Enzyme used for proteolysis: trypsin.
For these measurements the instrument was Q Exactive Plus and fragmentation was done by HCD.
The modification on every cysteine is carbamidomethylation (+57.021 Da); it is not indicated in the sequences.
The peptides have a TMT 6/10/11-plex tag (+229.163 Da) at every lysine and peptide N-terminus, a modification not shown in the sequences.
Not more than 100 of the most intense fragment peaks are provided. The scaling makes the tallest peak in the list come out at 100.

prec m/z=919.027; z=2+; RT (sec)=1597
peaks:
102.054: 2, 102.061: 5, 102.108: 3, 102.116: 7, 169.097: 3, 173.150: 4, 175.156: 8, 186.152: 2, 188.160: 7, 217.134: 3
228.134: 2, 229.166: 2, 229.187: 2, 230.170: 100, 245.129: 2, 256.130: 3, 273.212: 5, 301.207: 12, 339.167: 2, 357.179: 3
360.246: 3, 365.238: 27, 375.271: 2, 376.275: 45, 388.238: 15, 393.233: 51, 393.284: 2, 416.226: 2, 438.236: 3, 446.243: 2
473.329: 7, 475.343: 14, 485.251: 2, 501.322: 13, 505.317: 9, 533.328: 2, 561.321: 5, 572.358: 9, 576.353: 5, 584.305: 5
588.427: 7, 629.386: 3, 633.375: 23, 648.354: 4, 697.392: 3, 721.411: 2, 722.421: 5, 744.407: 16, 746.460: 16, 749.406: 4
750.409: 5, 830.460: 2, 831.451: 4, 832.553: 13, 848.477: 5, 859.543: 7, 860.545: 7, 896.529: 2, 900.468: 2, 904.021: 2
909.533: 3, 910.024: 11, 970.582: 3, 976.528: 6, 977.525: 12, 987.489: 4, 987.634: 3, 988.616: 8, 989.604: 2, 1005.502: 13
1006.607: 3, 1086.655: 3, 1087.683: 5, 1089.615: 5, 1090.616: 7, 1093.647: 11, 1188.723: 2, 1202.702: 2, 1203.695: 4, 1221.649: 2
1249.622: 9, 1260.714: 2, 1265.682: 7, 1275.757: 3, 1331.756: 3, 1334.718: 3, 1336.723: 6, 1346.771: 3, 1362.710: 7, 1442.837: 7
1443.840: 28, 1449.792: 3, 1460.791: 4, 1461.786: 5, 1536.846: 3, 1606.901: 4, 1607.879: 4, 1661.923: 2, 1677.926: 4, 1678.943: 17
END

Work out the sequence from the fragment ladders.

Charge 2+ and m/z 919.027 put the neutral mass of the precursor at 1836.039 Da.

The y-ion series, read from the C-terminus, with a start of 19.018 (water plus a proton):
y1 376.275: +357.257 = K(+229.16)
y2 475.343: +99.068 = V
y3 588.427: +113.084 = L/I
y5 832.553: +244.126 = possibly F + P, or L/I + M (order not shown)
y7 1006.607: +174.054 = tentatively S + S
y8 1093.647: +87.040 = S
y10 1265.682: +172.035 = possibly D + G (order not shown)
y11 1336.723: +71.041 = A
y13 1536.846: +200.123 = possibly L/I + S, or T + V (order not shown)
Whole peptide (MH+) minus the last y ion: 300.20 = A with the terminal +229.16

b ladder from the N-terminus, baseline proton = 1.007:
b1 301.207: +300.200 = A with the terminal +229.16
b2 388.238: +87.031 = S
b3 501.322: +113.084 = L/I
b4 572.358: +71.036 = A
b5 629.386: +57.028 = G
b6 744.407: +115.021 = D
b? 1005.502: +261.095 = possibly C(+57.02) + T, or F + N, or M(+15.99) + N (order not shown)
b? 1249.622: +244.120 = possibly F + P, or L/I + M (order not shown)
b? 1362.710: +113.088 = L/I
b? 1461.786: +99.076 = V
Subtracting water and the last b ion from MH+: 357.25 = K(+229.16)

From these steps alone: ASLAGDS[174.054][244.120]LVK. L stands for leucine or isoleucine, which have the same mass.

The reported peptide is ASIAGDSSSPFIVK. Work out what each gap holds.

SS weighs 174.064, for the gap of 174.054.
PF weighs 244.121, for the gap of 244.120.
The peptide's calculated mass is 1836.040 Da.

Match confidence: 0.99
Interpreted peaks:
230.170,tag ion
273.212,a1
301.207,b1
357.179,int(IAGD)
360.246,a2
376.275,y1
388.238,b2
473.329,a3
475.343,y2
501.322,b3
572.358,b4
588.427,y3
629.386,b5
744.407,b6
832.553,y5
900.468,b8-H2O
910.024,p-H2O 2+
987.489,b9-H2O
1005.502,b9
1006.607,y7
1093.647,y8
1249.622,b11
1265.682,y10
1334.718,a12
1336.723,y11
1362.710,b12
1461.786,b13
1536.846,y13
Likely co-fragmented peptide: YPASTVQILGAEK (2+), giving y2 505.317, b3 561.321, y3 576.353, y4 633.375, b4 648.354, y5 746.460, b5 749.406, y6 859.543, b7 976.528, b8 1089.615, b9 1202.702, y12 1442.837